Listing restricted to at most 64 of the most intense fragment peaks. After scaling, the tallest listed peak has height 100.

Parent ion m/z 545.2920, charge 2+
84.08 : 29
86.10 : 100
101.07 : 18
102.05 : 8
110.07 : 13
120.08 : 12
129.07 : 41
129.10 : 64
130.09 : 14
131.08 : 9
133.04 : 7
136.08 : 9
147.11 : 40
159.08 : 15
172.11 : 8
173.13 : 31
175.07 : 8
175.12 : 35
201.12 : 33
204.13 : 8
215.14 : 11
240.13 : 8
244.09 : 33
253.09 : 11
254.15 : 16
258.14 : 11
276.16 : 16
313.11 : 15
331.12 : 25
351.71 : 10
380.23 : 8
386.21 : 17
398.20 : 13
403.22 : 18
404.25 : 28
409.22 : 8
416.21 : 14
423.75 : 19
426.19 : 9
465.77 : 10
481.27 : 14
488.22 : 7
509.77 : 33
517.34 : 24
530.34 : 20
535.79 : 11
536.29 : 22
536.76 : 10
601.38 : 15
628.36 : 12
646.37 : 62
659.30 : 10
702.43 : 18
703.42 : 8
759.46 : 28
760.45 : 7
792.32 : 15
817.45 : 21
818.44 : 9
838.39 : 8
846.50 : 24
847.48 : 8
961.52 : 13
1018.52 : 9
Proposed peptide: SENLELKEK
Estimated confidence: very high, 98%
PTMs: none
Formula: C46H80N12O18
Precursor mass error: -1.7 ppm
Matched intensity: 42%
Backbone bonds with an ion: 6 of 8
Taxon: Homo sapiens
Neutral mass: 1088.569 Da
Stretches of unproven order: S1-N3
What each peak is:
y1	147.11
y2	276.16
y3	404.25
y4	517.34
y5	646.37
y6	759.46
b3	331.12
y1-H2O	129.10
y1-NH3	130.09
y2-H2O	258.14
y5-H2O	628.36
b3-H2O	313.11
b4-H2O	426.19
p-H2O(2+)	536.29
immonium K-NH3	84.08
immonium L/I	86.10
immonium E	102.05

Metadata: Digestion enzyme: trypsin.